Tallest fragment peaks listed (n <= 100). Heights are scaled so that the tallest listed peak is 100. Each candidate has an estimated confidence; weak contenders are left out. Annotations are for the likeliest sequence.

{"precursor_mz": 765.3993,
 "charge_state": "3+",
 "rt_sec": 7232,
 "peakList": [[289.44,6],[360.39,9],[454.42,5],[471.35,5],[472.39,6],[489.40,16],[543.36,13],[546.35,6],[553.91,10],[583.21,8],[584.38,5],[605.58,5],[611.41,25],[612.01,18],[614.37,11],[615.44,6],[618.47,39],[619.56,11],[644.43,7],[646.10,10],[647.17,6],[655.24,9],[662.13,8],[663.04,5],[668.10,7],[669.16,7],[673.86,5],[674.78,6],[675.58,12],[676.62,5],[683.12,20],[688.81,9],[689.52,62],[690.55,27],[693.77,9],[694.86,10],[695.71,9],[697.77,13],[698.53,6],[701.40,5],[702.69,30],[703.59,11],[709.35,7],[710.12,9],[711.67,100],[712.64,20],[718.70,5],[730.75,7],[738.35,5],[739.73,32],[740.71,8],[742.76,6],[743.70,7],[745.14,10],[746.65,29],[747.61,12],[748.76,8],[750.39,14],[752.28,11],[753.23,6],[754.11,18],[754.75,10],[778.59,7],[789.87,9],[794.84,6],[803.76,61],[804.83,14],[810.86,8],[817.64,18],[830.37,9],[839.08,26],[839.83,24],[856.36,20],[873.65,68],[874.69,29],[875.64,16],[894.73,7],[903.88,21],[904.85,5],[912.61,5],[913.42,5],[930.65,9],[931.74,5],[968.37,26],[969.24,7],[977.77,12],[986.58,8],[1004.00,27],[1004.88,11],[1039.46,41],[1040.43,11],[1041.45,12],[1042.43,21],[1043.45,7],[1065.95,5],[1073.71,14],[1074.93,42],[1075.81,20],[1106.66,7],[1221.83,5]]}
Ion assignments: [(711.67, "b12^2"), (873.65, "y9"), (689.52, "y7"), (803.76, "b14^2"), (1074.93, "b20^2"), (1039.46, "b19^2"), (618.47, "y6"), (702.69, "b12-H2O^2"), (874.69, "y9 isotope"), (690.55, "y7 isotope"), (1004.00, "b18^2"), (839.08, "b15^2"), (968.37, "b17^2 or y18-H2O^2"), (611.41, "b10^2"), (903.88, "b16^2 or y17-H2O^2"), (856.36, "y16^2"), (489.40, "y5"), (1073.71, "y11"), (619.56, "y6 isotope"), (694.86, "y14^2 or y19^3"), (553.91, "b9^2 or b15-H2O^3"), (655.24, "b11^2"), (360.39, "y4"), (986.58, "y10"), (1106.66, "b9"), (778.59, "b6"), (289.44, "y3"), (472.39, "y5-NH3"), (912.61, "y17^2"), (1221.83, "b10")]
Suggested sequence: VLEELH(+57.02)KAEDSLLAAEEAAAK
ID confidence: tentative, 50%
Next best: VLEELHKAE(+57.02)DSLLAAEEAAAK, speculative, 10%; VLEELHK(+57.02)AEDSLLAAEEAAAK, speculative, 5%
Measured neutral mass: 2293.176 Da

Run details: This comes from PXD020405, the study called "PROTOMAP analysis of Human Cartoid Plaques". This one is from Homo sapiens. Recorded for this sample: material: carotid atherosclerotic plaque tissue; clinical group: carotid atherosclerosis; method: SDS-PAGE in-gel tryptic digest, label-free LC-MS/MS; fraction: gel band 14. Protein digestion was performed with trypsin. Spectra were acquired by CID fragmentation. Expect fragment mass errors of up to 0.5 m/z.